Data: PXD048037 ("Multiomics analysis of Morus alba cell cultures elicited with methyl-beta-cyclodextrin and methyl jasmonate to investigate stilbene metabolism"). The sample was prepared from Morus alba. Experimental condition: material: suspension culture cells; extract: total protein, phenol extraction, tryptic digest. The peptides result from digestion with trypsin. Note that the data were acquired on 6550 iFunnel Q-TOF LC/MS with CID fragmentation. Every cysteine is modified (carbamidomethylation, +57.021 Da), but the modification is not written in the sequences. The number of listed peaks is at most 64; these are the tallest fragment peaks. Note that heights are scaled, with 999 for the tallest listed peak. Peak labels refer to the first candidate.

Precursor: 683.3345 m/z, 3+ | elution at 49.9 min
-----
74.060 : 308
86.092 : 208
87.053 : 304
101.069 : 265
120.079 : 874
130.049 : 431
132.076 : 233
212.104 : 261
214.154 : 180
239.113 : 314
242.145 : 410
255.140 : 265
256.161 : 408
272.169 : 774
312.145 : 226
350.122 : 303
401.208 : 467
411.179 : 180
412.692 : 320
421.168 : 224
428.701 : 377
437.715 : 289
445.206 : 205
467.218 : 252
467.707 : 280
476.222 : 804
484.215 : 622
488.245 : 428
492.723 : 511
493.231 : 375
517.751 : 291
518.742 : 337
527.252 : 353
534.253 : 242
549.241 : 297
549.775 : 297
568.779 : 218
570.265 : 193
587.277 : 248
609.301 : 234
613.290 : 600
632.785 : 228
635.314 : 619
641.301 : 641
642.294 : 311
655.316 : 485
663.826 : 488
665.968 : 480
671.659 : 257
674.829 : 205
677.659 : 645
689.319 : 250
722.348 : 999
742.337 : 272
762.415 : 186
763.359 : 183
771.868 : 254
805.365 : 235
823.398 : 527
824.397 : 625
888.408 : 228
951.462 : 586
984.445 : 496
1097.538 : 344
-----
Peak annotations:
- y(2), 272.169
- y(3), 401.208
- y(4), 488.245
- y(5), 635.314
- y(6), 722.348
- y(7), 823.398
- y(8), 951.462
- y(8)++, 476.222
- b(2), 239.113
- b(6), 641.301
- b(8)++, 428.701
- b(9), 984.445
- b(9)++, 492.723
- b(10), 1097.538
- b(11)++, 613.290
- b(12)++, 663.826
- b(15)++, 824.397
- y(8)-H2O++, 467.218
- b(6)-H2O++, 312.145
- b(9)-NH3++, 484.215
- b(12)-NH3++, 655.316
- b(14)-H2O++, 771.868
- prec-NH3+++, 677.659
- imm T, 74.060
- imm F, 120.079
Best match: HTPGTFTNQLQTSFSEPR - 99%
Modifications: none
Formula: C89H134N26O30
Mass error: +2.8 ppm
Measured neutral mass: 2046.982 Da
Residues whose order the peaks leave open: H1-T2, P3-F6, T7-N8, P17-R18